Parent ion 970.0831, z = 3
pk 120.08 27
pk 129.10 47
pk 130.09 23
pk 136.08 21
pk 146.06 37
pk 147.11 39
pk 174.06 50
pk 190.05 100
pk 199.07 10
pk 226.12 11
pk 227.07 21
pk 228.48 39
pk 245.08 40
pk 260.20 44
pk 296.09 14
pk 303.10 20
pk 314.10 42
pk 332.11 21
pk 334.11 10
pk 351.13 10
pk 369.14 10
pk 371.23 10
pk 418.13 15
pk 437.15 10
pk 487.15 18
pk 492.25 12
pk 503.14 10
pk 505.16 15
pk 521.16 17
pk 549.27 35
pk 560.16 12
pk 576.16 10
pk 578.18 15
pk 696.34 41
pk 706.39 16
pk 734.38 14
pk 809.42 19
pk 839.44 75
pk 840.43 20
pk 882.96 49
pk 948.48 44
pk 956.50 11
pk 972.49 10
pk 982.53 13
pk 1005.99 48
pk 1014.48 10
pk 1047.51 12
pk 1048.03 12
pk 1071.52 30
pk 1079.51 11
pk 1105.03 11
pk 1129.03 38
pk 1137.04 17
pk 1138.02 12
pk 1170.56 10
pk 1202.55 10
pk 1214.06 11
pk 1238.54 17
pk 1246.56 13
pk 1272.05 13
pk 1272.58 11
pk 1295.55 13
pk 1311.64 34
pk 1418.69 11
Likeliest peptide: [+42.0106]-MEDSM[+15.9949]DMDMSPLRPQNYLFGCELK (favoured); or [+42.0106]-MEDSMDM[+15.9949]DMSPLRPQNYLFGCELK (outside chance)
Protein match: Nucleophosmin (NPM1, P06748); Residues: 1-24; Taxon: Homo sapiens
Explained peaks for the leading candidate:
  120.08 imm F
  129.10 y1-H2O
  130.09 y1-NH3
  136.08 imm Y
  146.06 a1
  147.11 y1
  174.06 b1
  226.12 internal-PQ
  227.07 internal-ED-H2O
  245.08 internal-ED
  260.20 y2
  303.10 b2
  314.10 internal-EDS-H2O
  332.11 internal-EDS
  334.11 internal-DMS
  371.23 y3-H2O
  418.13 b3
  437.15 internal-FGCE
  487.15 b4-H2O
  492.25 y4
  505.16 b4
  549.27 y5
  696.34 y6
  734.38 y12++
  809.42 y7
  839.44 y14++
  882.96 y15++
  948.48 y16++
  972.49 y8
  1005.99 y17++
  1071.52 y18++
  1129.03 y19++
  1202.55 y20++
  1311.64 y11

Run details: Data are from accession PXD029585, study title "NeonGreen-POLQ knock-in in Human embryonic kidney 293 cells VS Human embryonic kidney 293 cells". The analysed material came from Homo sapiens. Pull-down of endogenously NeonGreen-tagged DNA polymerase theta (Polθ) from nuclear extracts of HEK-293T knock-in cells to identify its binding partners, compared with the same beads incubated in extracts of untagged parental HEK cells. The study addresses how Polθ repairs DNA double-strand breaks in mitosis and interacts with homologous recombination proteins; three independent experiments were analysed. Sample details: strain: HEK-293T; material: nuclear extract; extract: mNeonGreen-Trap immunoprecipitation. Peptides were generated by digestion with trypsin. Instrument = Orbitrap Exploris 480; fragmentation = HCD.